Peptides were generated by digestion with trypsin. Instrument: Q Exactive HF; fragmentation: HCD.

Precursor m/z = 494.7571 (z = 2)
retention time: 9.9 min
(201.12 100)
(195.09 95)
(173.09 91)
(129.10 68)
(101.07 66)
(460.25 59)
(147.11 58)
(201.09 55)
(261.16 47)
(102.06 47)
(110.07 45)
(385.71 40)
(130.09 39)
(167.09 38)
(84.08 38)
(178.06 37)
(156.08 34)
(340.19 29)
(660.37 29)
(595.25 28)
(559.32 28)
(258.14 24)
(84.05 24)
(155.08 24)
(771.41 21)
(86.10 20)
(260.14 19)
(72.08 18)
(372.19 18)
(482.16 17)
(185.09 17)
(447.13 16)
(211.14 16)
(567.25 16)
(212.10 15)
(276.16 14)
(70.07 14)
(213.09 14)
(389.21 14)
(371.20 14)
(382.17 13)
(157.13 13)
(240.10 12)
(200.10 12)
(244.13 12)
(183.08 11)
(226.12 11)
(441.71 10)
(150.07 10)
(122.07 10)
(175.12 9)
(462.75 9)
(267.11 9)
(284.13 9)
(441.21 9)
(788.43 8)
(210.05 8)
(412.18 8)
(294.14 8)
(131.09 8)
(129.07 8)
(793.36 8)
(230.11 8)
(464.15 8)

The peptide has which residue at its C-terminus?
K = lysine.

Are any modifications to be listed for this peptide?
Modifications to report: none.

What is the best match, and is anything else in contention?
- AEQTVAQNK (very strong)

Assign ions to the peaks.
72.08: V immonium
84.05: E-H2O immonium
84.08: K-NH3 immonium
101.07: Q immonium
102.06: E immonium
129.10: y1-H2O
130.09: y1-NH3
147.11: y1
173.09: a2
183.08: b2-H2O
201.09: b2
244.13: y2-NH3
261.16: y2
371.20: y3-H2O
372.19: y3-NH3
385.71: y7-H2O++
389.21: y3
412.18: b4-H2O
460.25: y4
559.32: y5
660.37: y6
771.41: y7-NH3
788.43: y7

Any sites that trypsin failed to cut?
No missed sites.